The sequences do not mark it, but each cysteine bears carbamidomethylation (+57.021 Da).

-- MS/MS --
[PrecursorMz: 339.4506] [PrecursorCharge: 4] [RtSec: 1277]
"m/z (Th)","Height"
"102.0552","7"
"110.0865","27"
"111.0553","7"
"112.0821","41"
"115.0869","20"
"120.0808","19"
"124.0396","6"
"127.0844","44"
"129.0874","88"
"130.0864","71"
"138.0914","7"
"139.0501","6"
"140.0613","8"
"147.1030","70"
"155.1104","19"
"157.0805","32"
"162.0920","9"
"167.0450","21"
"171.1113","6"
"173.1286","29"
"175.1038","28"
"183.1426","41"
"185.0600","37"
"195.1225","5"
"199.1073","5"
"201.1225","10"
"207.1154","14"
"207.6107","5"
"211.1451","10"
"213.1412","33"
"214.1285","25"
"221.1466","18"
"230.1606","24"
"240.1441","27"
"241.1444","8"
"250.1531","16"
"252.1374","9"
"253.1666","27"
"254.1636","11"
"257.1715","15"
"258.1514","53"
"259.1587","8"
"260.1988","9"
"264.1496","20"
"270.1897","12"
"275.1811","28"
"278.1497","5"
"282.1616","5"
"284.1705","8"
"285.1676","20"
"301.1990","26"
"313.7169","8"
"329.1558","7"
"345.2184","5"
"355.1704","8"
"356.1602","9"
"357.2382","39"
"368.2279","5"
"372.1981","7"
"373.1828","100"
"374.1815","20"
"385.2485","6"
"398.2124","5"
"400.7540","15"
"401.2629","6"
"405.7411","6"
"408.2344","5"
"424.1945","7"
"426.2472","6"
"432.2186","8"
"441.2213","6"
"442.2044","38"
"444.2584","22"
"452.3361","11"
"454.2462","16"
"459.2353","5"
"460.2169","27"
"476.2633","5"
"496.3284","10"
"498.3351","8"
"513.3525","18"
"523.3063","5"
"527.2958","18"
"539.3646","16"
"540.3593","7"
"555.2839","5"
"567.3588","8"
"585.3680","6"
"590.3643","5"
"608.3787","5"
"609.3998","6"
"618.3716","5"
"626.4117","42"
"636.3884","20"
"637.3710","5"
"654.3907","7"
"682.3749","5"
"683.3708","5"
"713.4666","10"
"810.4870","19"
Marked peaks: no ion series assigned
Top hit: no reliable match
Observed mass: 1353.773 Da

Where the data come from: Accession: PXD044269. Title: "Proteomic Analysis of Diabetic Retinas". Sample source (organism): Mus musculus. The study asks how diabetes changes the retinal proteome and O-glycoproteome in mice. Retinas from streptozotocin-induced diabetic and vehicle-treated control mice were taken 12 weeks after injection and analysed by global GeLC-MS/MS proteomics, with a separate O-glycan enriched workflow. The sample: strain: C57BL/6J; material: retina; extract: global proteome (no glycan enrichment). The proteins had been digested by trypsin. Recorded on LTQ Orbitrap Velos.